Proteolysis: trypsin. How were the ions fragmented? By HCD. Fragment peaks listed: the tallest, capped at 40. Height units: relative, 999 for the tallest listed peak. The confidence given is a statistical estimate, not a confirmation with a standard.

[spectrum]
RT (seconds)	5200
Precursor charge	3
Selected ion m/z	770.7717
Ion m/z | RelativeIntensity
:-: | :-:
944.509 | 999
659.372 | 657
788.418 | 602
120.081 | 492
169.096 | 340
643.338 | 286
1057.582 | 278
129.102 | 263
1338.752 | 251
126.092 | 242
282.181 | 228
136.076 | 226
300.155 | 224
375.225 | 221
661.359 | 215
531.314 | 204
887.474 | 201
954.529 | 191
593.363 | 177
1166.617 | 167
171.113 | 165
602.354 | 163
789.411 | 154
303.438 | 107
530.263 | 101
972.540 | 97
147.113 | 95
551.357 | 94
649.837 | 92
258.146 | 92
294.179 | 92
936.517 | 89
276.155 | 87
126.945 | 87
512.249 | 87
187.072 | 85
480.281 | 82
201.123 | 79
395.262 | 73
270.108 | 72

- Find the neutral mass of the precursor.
  Result 2309.293 Da; calc: (m/z − 1.00728) × 3.

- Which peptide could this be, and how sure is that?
  EGIFTLPTIPAILGVEGAGVVEK
Assignment confidence: 99%
Alternatives: -

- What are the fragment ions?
  120.081 immonium F, 129.102 y1-H2O, 147.113 y1, 169.096 internal-PA, 171.113 internal-GI, 187.072 b2, 258.146 y2-H2O, 276.155 y2, 282.181 internal-IPA, 300.155 b3, 375.225 y3, 395.262 internal-IPAI, 480.281 internal-PTIPA, 530.263 b5-H2O, 531.314 y5, 551.357 internal-PAILGV, 593.363 internal-PTIPAI, 602.354 y6, 643.338 b6-H2O, 659.372 y7, 661.359 b6, 788.418 y8, 887.474 y9, 944.509 y10, 954.529 b9-H2O, 972.540 b9, 1057.582 y11, 1338.752 y14

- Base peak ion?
  At m/z 944.509: y10, corresponding to the last 10 residues (GVEGAGVVEK), charge 1+.

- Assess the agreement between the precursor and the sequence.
  The mass error is +2.2 ppm, as the calculated m/z is 770.7700.